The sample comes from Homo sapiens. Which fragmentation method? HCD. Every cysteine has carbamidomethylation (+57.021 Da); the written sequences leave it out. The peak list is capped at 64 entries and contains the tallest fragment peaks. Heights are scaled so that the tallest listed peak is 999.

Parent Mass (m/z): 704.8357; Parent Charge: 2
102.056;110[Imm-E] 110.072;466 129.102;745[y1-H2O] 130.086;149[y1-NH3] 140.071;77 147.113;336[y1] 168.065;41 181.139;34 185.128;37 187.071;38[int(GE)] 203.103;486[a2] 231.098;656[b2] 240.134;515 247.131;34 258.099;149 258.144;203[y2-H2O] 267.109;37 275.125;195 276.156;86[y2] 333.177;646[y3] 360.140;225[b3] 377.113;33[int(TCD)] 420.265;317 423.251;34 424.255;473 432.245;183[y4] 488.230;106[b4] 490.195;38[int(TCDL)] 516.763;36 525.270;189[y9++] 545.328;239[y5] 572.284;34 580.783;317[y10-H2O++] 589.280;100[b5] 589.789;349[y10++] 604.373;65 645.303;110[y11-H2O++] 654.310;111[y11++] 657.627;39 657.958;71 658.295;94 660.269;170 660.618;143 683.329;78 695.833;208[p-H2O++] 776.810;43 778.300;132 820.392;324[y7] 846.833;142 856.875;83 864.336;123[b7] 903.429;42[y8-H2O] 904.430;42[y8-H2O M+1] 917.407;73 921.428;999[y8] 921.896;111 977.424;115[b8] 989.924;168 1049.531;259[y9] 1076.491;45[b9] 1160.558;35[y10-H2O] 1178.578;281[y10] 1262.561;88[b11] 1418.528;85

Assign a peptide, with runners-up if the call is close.
TEEKTCDLVGEK
Match confidence: 99%

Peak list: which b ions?
b2, b3, b4, b5, b7, b8, b9 and b11.